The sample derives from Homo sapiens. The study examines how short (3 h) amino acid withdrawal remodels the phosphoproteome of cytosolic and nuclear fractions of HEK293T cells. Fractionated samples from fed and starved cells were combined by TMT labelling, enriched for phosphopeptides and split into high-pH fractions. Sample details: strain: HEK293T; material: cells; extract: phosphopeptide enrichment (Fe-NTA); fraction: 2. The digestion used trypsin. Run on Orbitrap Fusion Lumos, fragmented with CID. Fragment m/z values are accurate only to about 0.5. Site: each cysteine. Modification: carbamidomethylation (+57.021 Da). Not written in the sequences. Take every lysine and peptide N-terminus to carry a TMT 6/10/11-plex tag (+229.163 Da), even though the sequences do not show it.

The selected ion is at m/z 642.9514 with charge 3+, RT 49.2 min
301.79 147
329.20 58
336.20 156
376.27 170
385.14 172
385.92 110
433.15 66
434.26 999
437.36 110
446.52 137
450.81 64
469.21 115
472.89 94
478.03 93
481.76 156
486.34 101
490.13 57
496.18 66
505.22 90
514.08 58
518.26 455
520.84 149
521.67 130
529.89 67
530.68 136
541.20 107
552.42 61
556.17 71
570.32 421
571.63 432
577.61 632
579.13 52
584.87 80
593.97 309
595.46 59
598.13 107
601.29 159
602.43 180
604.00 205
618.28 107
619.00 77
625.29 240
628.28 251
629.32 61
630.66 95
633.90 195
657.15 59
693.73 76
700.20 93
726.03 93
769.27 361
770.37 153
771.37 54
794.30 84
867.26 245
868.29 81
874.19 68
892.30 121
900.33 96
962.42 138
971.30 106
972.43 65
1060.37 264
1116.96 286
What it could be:
- VPDSPS[Phospho]PAPS[Phospho]LEEGR, probability 75%
- VPDS[Phospho]PSPAPS[Phospho]LEEGR, probability 25%
The doubt is over which residue is modified.
Source protein: Dachshund homolog 1 (DACH1, Q9UI36)
Location: 488-502
Species: Homo sapiens
Measured neutral mass: 1925.832 Da
Peak assignments for the leading candidate: y4 490.13, y7 867.26, y7^2 434.26, y9^2 518.26, y12^2 693.73, b1 329.20, b3 541.20, b4 628.28, b6 892.30, b8 1060.37, b9^2 579.13, y7-H3PO4 769.27, y7-H3PO4^2 385.14, b6-H3PO4 794.30, b6-H2O 874.19, b7-H2O^2 486.34, b8-H3PO4 962.42, b8-H3PO4^2 481.76, b9-H2O^2 570.32, b8^2 or b9-H3PO4^2 530.68, b4 iso1 629.32, y7 iso1 868.29